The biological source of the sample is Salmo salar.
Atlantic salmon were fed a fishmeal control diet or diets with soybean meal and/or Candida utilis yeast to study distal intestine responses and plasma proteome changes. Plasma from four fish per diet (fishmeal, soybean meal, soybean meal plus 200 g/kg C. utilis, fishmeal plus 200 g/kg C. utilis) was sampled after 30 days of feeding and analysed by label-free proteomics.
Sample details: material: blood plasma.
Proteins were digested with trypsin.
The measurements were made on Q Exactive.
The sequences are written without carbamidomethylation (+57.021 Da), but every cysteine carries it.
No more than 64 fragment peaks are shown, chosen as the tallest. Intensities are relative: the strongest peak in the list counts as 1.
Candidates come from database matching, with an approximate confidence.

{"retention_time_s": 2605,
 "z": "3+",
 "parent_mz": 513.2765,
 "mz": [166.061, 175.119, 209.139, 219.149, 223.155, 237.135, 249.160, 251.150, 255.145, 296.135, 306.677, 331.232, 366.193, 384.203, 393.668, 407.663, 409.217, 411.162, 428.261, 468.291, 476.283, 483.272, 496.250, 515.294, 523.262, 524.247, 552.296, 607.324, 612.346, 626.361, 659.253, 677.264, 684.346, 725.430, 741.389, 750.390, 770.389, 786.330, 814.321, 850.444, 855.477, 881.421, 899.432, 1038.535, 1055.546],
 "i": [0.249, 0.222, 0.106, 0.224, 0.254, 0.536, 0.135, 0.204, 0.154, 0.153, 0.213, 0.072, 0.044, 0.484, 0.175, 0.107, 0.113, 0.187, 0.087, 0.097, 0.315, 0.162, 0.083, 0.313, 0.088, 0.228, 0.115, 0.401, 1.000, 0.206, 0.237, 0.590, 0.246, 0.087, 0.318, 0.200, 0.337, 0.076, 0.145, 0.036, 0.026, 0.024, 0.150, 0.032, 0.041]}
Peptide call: VHFVSNIDGTHIAK - 99%
Molecular formula: C69H108N20O20
Cleavages seen: 8 of 13
Source protein: Glucose-6-phosphate isomerase (LOC106587569, A0A1S3PV75)
Location: 180-193
Precursor neutral mass: 1536.808 Da
Order not shown by the fragments: V1-H2, S5-N6, G9-T10, I12-K14
Matched peaks: 209.139 = a2; 237.135 = b2; 296.135 = int(GTH); 331.232 = y3; 366.193 = b3-H2O; 384.203 = b3; 409.217 = int(GTHI); 411.162 = int(DGTH); 468.291 = y4; 483.272 = b4; 552.296 = b5-H2O; 626.361 = y6; 684.346 = b6; 741.389 = y7; 1055.546 = y10